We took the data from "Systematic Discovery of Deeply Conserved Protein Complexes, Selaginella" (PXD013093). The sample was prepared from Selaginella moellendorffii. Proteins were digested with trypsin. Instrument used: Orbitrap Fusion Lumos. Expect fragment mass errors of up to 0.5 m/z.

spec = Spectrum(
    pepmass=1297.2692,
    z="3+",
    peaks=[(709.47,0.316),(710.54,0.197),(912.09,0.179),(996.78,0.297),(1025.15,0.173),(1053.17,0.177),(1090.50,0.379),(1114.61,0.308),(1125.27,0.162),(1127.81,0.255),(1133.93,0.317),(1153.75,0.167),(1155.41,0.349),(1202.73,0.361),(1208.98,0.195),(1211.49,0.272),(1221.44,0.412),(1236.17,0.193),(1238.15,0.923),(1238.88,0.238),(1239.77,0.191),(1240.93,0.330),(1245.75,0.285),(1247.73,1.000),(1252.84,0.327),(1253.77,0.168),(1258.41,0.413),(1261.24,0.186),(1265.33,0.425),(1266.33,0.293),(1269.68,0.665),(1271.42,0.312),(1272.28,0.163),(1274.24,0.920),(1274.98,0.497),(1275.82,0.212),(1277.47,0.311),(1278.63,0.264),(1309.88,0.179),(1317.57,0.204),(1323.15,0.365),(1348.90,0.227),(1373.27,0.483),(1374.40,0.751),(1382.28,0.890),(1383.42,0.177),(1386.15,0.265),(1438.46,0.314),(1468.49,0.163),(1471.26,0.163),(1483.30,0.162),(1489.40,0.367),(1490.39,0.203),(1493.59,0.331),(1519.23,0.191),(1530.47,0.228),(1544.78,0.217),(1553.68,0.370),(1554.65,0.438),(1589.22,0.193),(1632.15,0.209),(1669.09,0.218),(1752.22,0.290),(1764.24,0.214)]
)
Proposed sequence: EEEPAEVETLEEPVETSPVDEQ[Deamidated]AAM[Oxidation]PVEVPEQHAK
Estimated confidence: tentative, 45%
Also possible: EEEPAEVETLEEPVETSPVDEQAAM[Oxidation]PVEVPEQ[Deamidated]HAK, speculative, 30%
Same sequence; the site is what is uncertain.
Observed mass: 3888.786 Da
What each peak is for the leading candidate:
* 1382.28 = y25++
* 1090.50 = y20++
* 1553.68 = y28++
* 1489.40 = y27++
* 1155.41 = y21++
* 709.47 = y6
* 1438.46 = y26++
* 996.78 = y18++
* 1752.22 = y32++
* 1211.49 = y33+++
* 1544.78 = y28-H2O++
* 1317.57 = y24++
* 1261.24 = b23-H2O++